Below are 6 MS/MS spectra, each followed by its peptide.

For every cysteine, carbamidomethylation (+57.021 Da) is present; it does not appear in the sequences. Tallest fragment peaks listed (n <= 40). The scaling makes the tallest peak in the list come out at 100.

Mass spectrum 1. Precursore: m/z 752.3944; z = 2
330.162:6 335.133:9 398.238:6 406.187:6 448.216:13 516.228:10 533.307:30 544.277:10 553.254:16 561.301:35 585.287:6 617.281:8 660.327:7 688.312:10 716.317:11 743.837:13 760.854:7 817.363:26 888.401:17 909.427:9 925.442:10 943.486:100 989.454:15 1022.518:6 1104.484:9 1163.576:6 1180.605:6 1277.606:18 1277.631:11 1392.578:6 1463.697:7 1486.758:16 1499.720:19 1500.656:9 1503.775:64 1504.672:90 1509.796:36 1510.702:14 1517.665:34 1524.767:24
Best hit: LINGYPSVVNADNK (90%)
PTMs: none
Theoretical neutral mass: 1502.7729 Da
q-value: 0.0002
Source protein: PAX3- and PAX7-binding protein 1 (Paxbp1, P58501)
Order not fixed by the main ion series: P6-V8, V9-K14
Fragment annotation:
943.49 → y(9)
1503.78 → p
561.30 → b(5)
533.31 → a(5)
1277.61 → y(12)
448.22 → int(INGY)
544.28 → b(5)-NH3
335.13 → int(NGY)
660.33 → y(6)
1163.58 → y(11)
398.24 → b(4)

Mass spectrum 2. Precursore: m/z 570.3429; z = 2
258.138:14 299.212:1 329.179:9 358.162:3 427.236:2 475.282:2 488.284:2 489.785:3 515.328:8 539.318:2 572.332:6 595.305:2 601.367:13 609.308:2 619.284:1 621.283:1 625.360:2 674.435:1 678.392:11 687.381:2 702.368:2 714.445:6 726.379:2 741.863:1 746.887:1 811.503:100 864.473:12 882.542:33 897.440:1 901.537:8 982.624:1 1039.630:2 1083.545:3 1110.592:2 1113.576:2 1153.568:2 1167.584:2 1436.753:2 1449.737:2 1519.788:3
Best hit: TGVAPIIDVVR (99%)
PTMs: none
Theoretical neutral mass: 1138.6710 Da
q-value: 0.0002
Source protein: Large ribosomal subunit protein uL15 (Rpl27a, P14115)
Order not fixed by the main ion series: T1-V3, D8-R11
Fragment annotation:
811.50 → y(7)
882.54 → y(8)
601.37 → y(5)
329.18 → b(4)
714.45 → y(6)
488.28 → y(4)
539.32 → b(6)

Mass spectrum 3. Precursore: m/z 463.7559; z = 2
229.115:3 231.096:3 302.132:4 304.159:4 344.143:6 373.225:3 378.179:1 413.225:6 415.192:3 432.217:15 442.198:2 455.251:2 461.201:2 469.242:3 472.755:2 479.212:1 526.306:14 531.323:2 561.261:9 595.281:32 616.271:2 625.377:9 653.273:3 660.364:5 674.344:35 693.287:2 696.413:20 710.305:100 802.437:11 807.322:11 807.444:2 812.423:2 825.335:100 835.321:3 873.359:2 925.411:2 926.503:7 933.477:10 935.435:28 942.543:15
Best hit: TEAVLTHR (90%)
PTMs: none
Theoretical neutral mass: 925.4981 Da
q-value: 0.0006
Source protein: KAT8 regulatory NSL complex subunit 3 (Kansl3, A2RSY1)
Order not fixed by the main ion series: T1-E2, T6-R8
Fragment annotation:
696.41 → y(6)
526.31 → y(4)
625.38 → y(5)
926.50 → p
413.23 → y(3)
302.13 → b(3)
231.10 → b(2)
807.44 → y(7)-H2O

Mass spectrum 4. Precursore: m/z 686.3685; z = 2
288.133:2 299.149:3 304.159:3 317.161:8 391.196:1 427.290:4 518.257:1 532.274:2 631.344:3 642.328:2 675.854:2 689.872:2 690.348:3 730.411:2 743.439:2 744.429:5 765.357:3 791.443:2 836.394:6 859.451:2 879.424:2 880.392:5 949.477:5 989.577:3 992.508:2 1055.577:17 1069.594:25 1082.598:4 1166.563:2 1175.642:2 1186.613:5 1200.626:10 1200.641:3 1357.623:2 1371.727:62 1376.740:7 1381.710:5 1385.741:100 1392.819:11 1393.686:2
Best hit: GKMPIDLVIDDR (90%)
PTMs: none
Theoretical neutral mass: 1370.7228 Da
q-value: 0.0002
Source protein: Homeobox protein Meis1 (Meis1, Q60954)
Order not fixed by the main ion series: G1-K2, P4-D6, L7-V8, I9-D10, D11-R12
Fragment annotation:
1371.73 → p
1055.58 → y(9)
317.16 → b(3)
1186.61 → y(10)
1082.60 → b(10)
299.15 → b(3)-H2O
642.33 → b(6)
730.41 → y(6)
518.26 → y(4)

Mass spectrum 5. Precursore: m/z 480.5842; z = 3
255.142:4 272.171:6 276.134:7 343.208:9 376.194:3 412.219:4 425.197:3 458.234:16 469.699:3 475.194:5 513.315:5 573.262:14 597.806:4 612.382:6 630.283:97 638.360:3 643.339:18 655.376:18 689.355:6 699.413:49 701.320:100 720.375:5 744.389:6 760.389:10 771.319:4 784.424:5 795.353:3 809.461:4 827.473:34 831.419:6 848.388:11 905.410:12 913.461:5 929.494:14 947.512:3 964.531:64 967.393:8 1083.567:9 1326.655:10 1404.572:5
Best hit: IDQGLEEPGKEPK (90%)
PTMs: none
Theoretical neutral mass: 1438.7304 Da
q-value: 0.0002
Source protein: Nestin (Nes, Q6P5H2)
Order not fixed by the main ion series: D2-Q3, G4-L5, P8-K13
Fragment annotation:
655.38 → y(6)
1326.66 → y(12)
1083.57 → y(10)
784.42 → y(7)
913.46 → y(8)
720.38 → p^2
597.81 → y(11)-NH3^2

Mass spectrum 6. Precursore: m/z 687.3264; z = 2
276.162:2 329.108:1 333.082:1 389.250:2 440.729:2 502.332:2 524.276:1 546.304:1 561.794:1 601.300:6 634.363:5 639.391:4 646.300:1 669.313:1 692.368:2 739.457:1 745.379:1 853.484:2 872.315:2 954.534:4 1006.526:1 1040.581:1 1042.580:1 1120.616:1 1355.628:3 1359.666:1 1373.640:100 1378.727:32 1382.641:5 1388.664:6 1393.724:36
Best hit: GDCSTDVHLITR (90%)
PTMs: only the fixed ones
Theoretical neutral mass: 1372.6405 Da
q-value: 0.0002
Source protein: Centrosomal protein of 135 kDa (Cep135, Q6P5D4)
Order not fixed by the main ion series: G1-D2, D6-V7, T11-R12
Fragment annotation:
1373.64 → p
601.30 → y(10)^2
639.39 → y(5)
954.53 → y(8)
853.48 → y(7)
276.16 → y(2)
389.25 → y(3)
502.33 → y(4)
872.32 → b(8)
333.08 → b(3)

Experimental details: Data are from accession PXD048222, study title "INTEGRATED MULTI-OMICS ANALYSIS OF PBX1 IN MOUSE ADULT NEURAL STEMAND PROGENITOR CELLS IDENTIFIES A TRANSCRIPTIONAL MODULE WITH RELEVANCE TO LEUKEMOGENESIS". The sample is from Mus musculus. Peptides were produced with trypsin as the protease. Instrument for these spectra: timsTOF Pro 2. Processing: isotope clusters collapsed and converted to charge 1; other peaks left as measured.